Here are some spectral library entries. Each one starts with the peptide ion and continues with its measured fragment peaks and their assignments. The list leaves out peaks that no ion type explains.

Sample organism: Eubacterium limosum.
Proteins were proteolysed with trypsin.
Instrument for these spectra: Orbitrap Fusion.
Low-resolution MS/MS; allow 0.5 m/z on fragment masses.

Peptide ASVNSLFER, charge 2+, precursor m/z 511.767
175.08/4% y1
240.05/13% b3-H2O
258.06/4% b3
304.15/4% y2
372.08/5% b4
432.84/33% y7^2+
451.16/19% y3
459.26/20% b5
476.72/100% y8^2+
502.64/99% precursor-H2O^2+
554.26/7% b6-H2O
564.27/10% y4
572.30/7% b6
651.30/43% y5
652.28/11% y5 iso1
765.38/29% y6
766.36/16% y6 iso1
864.41/12% y7
865.40/4% y7 iso1
Estimated confidence: high

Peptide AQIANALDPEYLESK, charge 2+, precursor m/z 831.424
313.15/3% b3
363.25/2% y3
384.19/3% b4
476.21/4% y4
481.26/5% b5-NH3
498.32/3% b5
552.27/9% b6-NH3
553.24/3% b6-NH3 iso1
569.25/8% b6
665.36/12% b7-NH3
666.39/3% b7-NH3 iso1
682.36/7% b7
683.41/2% b7 iso1
731.80/4% y13^2+
780.36/5% b8-NH3
796.00/100% y14^2+
797.39/20% b8
798.40/5% b8 iso1
822.59/9% precursor-H2O^2+
865.38/36% y7
866.34/11% y7 iso1
980.41/37% y8
981.42/15% y8 iso1
1023.49/2% b10
1093.48/32% y9
1094.50/12% y9 iso1
1164.52/9% y10
1165.47/6% y10 iso1
1186.52/4% b11
1187.49/2% b11 iso1
1278.53/14% y11
1279.56/7% y11 iso1
1299.53/5% b12
1300.58/2% b12 iso1
1349.58/12% y12
1350.56/7% y12 iso1
1428.60/5% b13
1429.62/2% b13 iso1
1462.67/5% y13
1463.75/3% y13 iso1
Estimated confidence: high